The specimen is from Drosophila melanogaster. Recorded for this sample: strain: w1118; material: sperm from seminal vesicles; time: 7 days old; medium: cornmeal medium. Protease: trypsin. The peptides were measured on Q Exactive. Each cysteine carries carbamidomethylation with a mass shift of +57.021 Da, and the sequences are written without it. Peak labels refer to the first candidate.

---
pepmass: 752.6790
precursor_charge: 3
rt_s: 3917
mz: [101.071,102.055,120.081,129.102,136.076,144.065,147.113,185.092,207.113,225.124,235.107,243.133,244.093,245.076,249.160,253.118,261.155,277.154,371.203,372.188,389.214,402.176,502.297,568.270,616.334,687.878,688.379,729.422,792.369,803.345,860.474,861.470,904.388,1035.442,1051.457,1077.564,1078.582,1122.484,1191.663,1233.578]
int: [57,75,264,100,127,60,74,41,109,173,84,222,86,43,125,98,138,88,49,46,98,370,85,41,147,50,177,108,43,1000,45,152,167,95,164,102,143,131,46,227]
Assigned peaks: {"imm. E": 102.055, "imm. F": 120.081, "imm. Y": 136.076, "internal YA-CO": 207.113, "internal IE-H2O": 225.124, "internal YA": 235.107, "internal IE": 243.133, "internal EN": 244.093, "a2": 249.160, "b2": 277.154, "y7(2+)": 402.176, "b7": 792.369, "y7": 803.345, "y8": 904.388, "b9": 1035.442, "y9": 1051.457, "y10": 1122.484}
Sequence: IYAGCNIENVAFTPGNCAER (probable)
Formula: C95H146N28O32S2
Calculated monoisotopic mass: 2255.0099 Da
Error: +2.3 ppm
Bond coverage: 7 of 19
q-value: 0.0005
Measured neutral mass: 2255.015 Da